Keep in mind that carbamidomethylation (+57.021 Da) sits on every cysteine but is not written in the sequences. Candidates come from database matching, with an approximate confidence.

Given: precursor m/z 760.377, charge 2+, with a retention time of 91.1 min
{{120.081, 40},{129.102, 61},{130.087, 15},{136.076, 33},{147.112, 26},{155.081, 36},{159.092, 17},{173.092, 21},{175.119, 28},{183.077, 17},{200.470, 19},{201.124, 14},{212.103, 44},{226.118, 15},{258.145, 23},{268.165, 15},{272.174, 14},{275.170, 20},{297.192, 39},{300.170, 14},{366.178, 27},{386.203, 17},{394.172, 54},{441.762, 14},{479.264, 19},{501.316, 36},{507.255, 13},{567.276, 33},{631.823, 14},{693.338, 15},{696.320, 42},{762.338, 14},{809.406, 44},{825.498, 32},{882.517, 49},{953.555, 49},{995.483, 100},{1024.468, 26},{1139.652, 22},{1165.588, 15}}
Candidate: EAGPGIWIEYEQK 99%
Share of listed intensity explained: 63%
Bonds covered: 8 of 12
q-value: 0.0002
Species: Tenebrio molitor
Order taken from the database: E1-G3, G5-I6, Y10-E11
Peak assignments: 129.102 = y1-18, 130.087 = y1-17, 136.076 = immonium Y, 147.112 = y1, 155.081 = internal GP, 159.092 = immonium W, 173.092 = a2, 183.077 = b2-18, 212.103 = internal GPG, 226.118 = internal AGP, 258.145 = y2-17, 268.165 = internal PGI, 272.174 = internal IW-28, 275.170 = y2, 300.170 = internal IW, 386.203 = y3-18, 394.172 = b5-18, 507.255 = b6-18, 567.276 = y4, 631.823 = y10(2+), 693.338 = b7-18, 696.320 = y5, 809.406 = y6, 995.483 = y7, 1165.588 = y9

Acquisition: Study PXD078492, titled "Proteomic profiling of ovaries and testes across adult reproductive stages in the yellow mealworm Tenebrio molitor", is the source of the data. Sample from Tenebrio molitor. The sample: material: ovary; time: 1 days post-eclosion. Proteolysis was carried out with trypsin. MS/MS on Q Exactive HF, fragmentation by HCD.